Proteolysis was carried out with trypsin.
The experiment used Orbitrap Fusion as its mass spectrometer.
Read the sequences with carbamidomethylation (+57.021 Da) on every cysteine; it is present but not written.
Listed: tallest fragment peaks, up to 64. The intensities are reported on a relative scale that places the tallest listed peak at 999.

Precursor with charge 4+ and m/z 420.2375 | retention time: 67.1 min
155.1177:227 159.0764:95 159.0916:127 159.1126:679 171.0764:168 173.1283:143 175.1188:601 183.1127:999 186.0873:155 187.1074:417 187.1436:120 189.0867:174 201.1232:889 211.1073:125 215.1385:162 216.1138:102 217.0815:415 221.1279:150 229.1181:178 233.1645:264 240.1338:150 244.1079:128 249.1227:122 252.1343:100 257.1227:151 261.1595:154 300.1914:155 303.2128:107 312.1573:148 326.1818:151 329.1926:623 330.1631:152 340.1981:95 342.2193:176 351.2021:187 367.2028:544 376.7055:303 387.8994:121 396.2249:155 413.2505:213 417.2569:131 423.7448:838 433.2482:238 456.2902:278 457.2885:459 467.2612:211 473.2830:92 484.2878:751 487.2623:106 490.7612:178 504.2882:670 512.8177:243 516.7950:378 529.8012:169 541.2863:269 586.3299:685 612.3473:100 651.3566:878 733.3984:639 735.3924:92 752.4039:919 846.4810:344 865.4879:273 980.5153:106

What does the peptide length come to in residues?
Its length is 15 residues.

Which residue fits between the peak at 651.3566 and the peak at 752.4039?
It works out to 101.0473, which fits threonine (T) (residue mass 101.0477).

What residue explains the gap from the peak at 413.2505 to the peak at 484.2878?
Here the gap is 71.0373, a match for alanine (A) with its residue mass of 71.0371.

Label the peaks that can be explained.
[(175.1188, "y1 +R"), (303.2128, "y2 +K"), (417.2569, "y3 +N"), (504.2882, "y4 +S"), (651.3566, "y5 +F"), (326.1818, "y5(2+)"), (752.4039, "y6 +T"), (376.7055, "y6(2+)"), (865.4879, "y7 +L"), (433.2482, "y7(2+)"), (980.5153, "y8 +D"), (490.7612, "y8(2+)"), (541.2863, "y9(2+) +T"), (413.2505, "b4"), (484.2878, "b5 +A"), (487.2623, "y4-NH3"), (396.2249, "b4-NH3"), (467.2612, "b5-NH3"), (456.2902, "a5"), (257.1227, "int. GQA"), (312.1573, "int. LTD-H2O"), (330.1631, "int. LTD")]

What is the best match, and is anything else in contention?
KVGQALTDLTFSNKR
Certainty: very high, 99%

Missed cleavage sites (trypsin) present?
2: after K1 and K14.

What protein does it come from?
Large ribosomal subunit protein uL22 (rplV, Q5LW57, Ruegeria pomeroyi), residues 40 to 54.

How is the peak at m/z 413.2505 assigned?
m/z 413.2505 is b4: the first 4 residues (KVGQ), charge 1+.